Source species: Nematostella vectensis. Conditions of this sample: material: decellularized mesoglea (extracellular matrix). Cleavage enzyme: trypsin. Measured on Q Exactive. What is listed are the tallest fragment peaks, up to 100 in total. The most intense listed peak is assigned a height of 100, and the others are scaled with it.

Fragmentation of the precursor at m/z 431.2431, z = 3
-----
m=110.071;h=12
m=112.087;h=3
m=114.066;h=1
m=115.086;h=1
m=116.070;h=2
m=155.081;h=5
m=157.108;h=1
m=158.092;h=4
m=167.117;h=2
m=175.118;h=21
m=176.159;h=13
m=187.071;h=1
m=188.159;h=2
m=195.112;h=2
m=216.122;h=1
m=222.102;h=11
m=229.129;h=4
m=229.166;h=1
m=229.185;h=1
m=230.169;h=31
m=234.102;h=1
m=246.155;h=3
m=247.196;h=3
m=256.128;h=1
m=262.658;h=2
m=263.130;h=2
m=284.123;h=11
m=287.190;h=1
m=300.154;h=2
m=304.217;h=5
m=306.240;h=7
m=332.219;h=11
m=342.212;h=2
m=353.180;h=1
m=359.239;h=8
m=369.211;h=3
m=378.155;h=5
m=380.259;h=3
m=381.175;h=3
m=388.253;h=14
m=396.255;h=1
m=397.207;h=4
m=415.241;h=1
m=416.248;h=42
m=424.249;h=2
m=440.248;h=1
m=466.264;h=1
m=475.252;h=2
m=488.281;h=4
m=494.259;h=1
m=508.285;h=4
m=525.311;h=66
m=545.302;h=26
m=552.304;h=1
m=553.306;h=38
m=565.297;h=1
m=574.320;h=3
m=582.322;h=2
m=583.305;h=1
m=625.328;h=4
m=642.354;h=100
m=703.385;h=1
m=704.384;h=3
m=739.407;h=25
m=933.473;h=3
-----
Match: (+229.16)-WHPPGEIAR 99%
PTMs: a TMT 6/10/11-plex tag on the N-terminus
Precursor mass error: +3.0 ppm
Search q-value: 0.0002
From protein: Uncharacterized protein (NEMVEDRAFT_v1g214960, A7SNH9)
Taxon: Nematostella vectensis
Neutral mass: 1290.707 Da
Peaks accounted for:
* 110.07 = imm(H)
* 112.09 = imm(R-NH3)
* 155.08 = internal-PG
* 157.11 = y1-H2O+
* 158.09 = y1-NH3+
* 167.12 = internal-PP-CO
* 175.12 = y1+
* 187.07 = internal-GE
* 195.11 = internal-PP
* 229.13 = y2-NH3+
* 230.17 = whole tag
* 246.16 = y2+
* 284.12 = internal-PGE
* 300.15 = internal-GEI
* 342.21 = y3-NH3+
* 359.24 = y3+
* 381.18 = internal-PPGE
* 388.25 = a1+
* 397.21 = internal-PGEI
* 416.25 = b1+
* 488.28 = y4+
* 494.26 = internal-PPGEI
* 525.31 = a2+
* 545.30 = y5+
* 553.31 = b2+
* 565.30 = internal-PPGEIA
* 625.33 = y6-NH3+
* 642.35 = y6+
* 739.41 = y7+
* 933.47 = b6+